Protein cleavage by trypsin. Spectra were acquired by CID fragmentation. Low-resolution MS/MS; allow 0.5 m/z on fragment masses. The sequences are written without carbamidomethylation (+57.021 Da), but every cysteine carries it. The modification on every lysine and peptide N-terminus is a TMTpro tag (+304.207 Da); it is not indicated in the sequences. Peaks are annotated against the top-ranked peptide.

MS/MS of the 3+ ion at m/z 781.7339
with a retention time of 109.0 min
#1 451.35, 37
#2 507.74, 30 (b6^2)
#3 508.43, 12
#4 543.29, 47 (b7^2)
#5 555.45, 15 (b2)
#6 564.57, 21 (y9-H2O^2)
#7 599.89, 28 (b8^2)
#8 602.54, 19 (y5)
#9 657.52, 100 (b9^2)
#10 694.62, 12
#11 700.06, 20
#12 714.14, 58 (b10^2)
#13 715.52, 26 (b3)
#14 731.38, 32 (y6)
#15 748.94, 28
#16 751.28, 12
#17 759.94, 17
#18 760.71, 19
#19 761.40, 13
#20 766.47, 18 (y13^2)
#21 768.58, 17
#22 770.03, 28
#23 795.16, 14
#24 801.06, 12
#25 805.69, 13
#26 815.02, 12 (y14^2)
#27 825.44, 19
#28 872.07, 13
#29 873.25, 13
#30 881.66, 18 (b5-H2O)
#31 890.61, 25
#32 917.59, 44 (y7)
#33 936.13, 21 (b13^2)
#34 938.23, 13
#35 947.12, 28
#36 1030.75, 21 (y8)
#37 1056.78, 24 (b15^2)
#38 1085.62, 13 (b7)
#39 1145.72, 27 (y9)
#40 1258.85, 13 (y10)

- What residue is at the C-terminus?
  R, that is, arginine.

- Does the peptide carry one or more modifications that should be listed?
  None.

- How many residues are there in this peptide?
  A total of 17 residues.

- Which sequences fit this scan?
  LHCPSDALDLWEEQLGR (confidence 99%)

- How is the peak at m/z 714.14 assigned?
  m/z 714.14 is assigned as b10^2, that is, the first 10 residues (LHCPSDALDL), charge 2+.

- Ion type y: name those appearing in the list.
  y5, y6, y7, y8, y9, y10, y13 and y14.

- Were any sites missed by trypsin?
  No missed cleavages.